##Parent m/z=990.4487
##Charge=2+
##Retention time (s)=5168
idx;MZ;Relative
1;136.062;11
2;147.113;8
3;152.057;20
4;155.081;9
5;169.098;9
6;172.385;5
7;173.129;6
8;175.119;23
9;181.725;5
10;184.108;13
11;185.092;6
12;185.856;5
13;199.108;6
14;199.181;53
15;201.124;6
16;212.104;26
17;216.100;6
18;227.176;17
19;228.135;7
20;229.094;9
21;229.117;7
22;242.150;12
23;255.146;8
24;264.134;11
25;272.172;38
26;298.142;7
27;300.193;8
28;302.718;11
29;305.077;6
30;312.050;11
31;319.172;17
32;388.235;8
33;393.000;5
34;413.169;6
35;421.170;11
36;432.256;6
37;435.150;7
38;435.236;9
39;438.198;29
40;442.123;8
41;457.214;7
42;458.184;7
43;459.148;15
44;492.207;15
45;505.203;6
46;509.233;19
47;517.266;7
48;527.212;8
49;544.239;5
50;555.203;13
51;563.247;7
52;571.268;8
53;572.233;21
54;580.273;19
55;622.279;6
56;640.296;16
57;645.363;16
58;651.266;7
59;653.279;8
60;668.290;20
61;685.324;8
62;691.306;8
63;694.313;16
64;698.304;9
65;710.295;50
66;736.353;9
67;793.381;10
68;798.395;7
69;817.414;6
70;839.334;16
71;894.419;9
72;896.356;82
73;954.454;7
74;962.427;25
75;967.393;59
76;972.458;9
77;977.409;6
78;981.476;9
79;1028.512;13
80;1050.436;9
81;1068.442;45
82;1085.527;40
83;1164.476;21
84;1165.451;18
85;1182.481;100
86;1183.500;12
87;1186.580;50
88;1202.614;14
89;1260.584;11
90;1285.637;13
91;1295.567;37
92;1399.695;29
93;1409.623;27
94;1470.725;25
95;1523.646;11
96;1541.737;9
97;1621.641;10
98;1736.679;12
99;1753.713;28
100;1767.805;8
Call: unidentified

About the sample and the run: Organisms in this study: Caenorhabditis elegans and Homo sapiens. Proteins were cut into peptides with trypsin. Instrument = Q Exactive HF; fragmentation = HCD.